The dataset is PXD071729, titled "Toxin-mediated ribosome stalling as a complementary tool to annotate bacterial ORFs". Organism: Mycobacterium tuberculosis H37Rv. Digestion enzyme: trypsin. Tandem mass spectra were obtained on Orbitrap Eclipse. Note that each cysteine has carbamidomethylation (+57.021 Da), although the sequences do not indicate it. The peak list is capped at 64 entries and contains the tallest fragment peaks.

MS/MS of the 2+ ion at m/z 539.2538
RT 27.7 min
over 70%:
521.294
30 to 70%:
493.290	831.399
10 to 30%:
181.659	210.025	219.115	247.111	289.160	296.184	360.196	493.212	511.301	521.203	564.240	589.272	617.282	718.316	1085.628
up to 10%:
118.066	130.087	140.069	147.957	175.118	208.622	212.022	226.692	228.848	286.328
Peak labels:
mz,ion
175.118,y1 +R
289.160,y3 +GG
589.272,y6 +QGD
718.316,y7 +E
831.399,y8 +L
247.111,b2 +M[+15.9949]V
360.196,b3 +L
219.115,a2
Assignment: M[+15.9949]VLEQGDGGR (confidence 99%)
Molecular formula: C42H72N14O17S | Precursor neutral mass: 1076.493 Da